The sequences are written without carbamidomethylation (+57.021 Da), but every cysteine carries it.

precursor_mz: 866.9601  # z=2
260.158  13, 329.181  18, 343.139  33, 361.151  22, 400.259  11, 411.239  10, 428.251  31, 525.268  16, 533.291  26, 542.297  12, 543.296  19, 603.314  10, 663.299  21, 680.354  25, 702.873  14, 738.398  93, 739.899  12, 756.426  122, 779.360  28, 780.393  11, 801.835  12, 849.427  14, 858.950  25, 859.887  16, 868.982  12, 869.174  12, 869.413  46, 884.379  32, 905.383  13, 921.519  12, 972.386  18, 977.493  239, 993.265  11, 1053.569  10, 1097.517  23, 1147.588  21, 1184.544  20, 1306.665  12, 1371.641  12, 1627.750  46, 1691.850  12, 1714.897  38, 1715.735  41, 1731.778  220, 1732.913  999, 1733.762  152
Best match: TGVAVNK(hib)PAEFTVDAK
ID confidence: possible
Explained peaks:
533.29	y5+
680.35	y6+
977.49	y9+
702.87	y12++
738.40	y13++
329.18	b4+
428.25	b5+
542.30	b6+
756.43	b7+
1053.57	b10+
525.27	b6-NH3+
400.26	a5+
1732.91	precursor+

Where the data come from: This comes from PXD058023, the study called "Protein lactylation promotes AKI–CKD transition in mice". Organism of origin: Mus musculus. Sample conditions: material: kidney. The peptides come from proteins digested with trypsin. Mass spectrometer: timsTOF Pro. Fragment peaks have been charge-reduced to 1+ wherever their charge could be determined.